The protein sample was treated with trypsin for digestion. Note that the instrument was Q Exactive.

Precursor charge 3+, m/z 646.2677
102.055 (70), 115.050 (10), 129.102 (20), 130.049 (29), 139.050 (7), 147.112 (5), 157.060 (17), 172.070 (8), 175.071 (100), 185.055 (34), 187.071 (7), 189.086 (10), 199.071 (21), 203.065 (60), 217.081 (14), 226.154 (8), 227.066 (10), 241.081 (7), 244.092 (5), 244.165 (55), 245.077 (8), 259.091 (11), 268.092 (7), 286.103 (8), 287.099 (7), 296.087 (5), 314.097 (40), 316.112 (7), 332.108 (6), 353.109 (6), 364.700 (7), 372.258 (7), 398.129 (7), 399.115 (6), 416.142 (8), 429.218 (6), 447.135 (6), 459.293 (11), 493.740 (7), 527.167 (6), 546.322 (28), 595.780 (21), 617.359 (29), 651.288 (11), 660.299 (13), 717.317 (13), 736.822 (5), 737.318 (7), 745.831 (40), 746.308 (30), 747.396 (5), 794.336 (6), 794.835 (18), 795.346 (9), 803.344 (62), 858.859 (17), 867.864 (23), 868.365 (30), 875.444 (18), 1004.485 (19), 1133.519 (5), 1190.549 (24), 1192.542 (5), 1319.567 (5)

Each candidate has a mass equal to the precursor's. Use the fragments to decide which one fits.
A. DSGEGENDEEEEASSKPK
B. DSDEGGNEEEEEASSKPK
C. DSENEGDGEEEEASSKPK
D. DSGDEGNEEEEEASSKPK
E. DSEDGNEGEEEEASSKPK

Select E (DSEDGNEGEEEEASSKPK). How many b and y ions does each candidate match? 12 for A, 14 for B, 16 for C, 12 for D and 19 for E.

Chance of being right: 99%
Fragment matches:
ion	m/z
y1	147.112
y2	244.165
y3	372.258
y4	459.293
y5	546.322
y6	617.359
y8	875.444
y9	1004.485
y10	1133.519
y11	1190.549
y11^2+	595.780
y12^2+	660.299
y13^2+	717.317
y14^2+	745.831
y15^2+	803.344
y16^2+	867.864
b2	203.065
b3	332.108
b4	447.135
y1-H2O	129.102
y2-H2O	226.154
y7-H2O^2+	364.700
y8-H2O^2+	429.218
y9-H2O^2+	493.740
y12-H2O^2+	651.288
y14-H2O^2+	736.822
y14-NH3^2+	737.318
y15-H2O^2+	794.336
y15-NH3^2+	794.835
y16-H2O^2+	858.859
b2-H2O	185.055
b3-H2O	314.097
a2	175.071
GN internal	172.070
EG internal	187.071
SE-CO internal	189.086
SE-H2O internal	199.071
SE internal	217.081
ED-H2O internal	227.066
EE-H2O internal	241.081
NE internal	244.092
ED internal	245.077
EE internal	259.091
DGN internal	287.099
EGE internal	316.112
EDGN internal	416.142
imm. E	102.055
y15-NH3^2+ isotope	795.346
y16^2+ isotope	868.365